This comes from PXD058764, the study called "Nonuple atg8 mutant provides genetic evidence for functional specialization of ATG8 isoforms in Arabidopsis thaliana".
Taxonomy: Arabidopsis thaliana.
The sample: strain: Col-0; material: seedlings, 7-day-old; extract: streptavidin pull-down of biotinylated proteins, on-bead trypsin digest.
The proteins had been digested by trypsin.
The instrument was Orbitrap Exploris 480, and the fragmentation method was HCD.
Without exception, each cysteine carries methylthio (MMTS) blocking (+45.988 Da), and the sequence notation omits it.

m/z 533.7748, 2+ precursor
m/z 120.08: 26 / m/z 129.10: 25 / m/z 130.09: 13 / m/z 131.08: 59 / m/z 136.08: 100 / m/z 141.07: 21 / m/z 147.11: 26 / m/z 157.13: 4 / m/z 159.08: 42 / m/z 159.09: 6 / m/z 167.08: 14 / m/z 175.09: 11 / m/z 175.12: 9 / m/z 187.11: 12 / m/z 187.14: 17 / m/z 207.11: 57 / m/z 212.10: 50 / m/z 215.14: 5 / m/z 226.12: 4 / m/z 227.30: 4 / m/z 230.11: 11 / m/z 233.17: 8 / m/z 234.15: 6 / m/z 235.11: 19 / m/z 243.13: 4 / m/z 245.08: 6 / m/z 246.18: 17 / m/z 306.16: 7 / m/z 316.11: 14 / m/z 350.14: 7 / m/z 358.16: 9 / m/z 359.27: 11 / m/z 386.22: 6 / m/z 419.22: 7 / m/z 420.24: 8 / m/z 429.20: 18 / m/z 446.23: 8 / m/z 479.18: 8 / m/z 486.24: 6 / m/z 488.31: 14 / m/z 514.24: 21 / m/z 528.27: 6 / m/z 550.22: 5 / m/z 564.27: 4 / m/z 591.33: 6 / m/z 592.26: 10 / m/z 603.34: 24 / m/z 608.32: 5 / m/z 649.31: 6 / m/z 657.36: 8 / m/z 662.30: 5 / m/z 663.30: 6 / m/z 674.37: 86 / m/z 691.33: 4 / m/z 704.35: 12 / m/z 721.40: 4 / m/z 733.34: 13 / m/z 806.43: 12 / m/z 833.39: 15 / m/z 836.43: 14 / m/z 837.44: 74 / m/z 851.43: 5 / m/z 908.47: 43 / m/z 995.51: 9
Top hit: ASAYADELVK (confidence 0.99)
Modifications: none
Monoisotopic mass: 1065.5342 Da
Bonds covered: 9 of 9
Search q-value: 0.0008
Order not fixed by the main ion series: none
Matched peaks: {"y1": 147.11, "y2": 246.18, "y3": 359.27, "y4": 488.31, "y5": 603.34, "y6": 674.37, "y7": 837.44, "y7^2": 419.22, "y8": 908.47, "y9": 995.51, "b2": 159.08, "b3": 230.11, "y1-H2O": 129.10, "y1-NH3": 130.09, "y8-NH3^2": 446.23, "b2-H2O": 141.07, "b3-H2O": 212.10, "a2": 131.08, "internal AY-CO": 207.11, "internal EL-CO": 215.14, "internal AY": 235.11, "internal EL": 243.13, "internal DE": 245.08, "internal ADE": 316.11, "internal YAD": 350.14, "internal DEL": 358.16, "internal ADEL": 429.20, "internal YADE": 479.18, "imm Y": 136.08}